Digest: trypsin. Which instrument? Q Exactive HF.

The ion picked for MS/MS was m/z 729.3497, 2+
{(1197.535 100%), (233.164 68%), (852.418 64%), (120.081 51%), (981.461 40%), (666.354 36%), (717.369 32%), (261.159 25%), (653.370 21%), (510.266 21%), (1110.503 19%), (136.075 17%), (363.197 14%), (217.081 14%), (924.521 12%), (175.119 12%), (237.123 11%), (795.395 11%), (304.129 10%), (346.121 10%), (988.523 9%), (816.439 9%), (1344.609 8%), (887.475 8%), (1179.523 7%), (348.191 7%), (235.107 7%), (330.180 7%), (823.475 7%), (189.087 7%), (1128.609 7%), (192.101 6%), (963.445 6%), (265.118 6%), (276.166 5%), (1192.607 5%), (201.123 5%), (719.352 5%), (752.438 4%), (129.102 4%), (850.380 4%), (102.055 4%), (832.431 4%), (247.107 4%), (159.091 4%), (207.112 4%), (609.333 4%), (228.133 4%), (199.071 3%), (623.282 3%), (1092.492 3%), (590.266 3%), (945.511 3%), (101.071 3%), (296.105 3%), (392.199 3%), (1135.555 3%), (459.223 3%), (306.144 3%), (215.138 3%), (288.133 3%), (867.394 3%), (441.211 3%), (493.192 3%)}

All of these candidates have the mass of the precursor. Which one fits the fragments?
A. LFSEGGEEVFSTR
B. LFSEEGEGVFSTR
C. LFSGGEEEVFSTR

Option: B; peptide: LFSEEGEGVFSTR.

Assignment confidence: 0.99
Peak assignments:
102.055,E immonium
120.081,F immonium
175.119,y1
189.087,internal ST
199.071,internal SE-18
207.112,internal FS-28
217.081,internal SE
233.164,a2
235.107,internal FS
261.159,b2
276.166,y2
330.180,b3-18
346.121,internal SEE
348.191,b3
363.197,y3
459.223,b4-18
493.192,internal FSEE
510.266,y4
590.266,y11-18^2+
609.333,y5
666.354,y6
795.395,y7
852.418,y8
963.445,y9-18
981.461,y9
1092.492,y10-18
1110.503,y10
1179.523,y11-18
1197.535,y11
1344.609,y12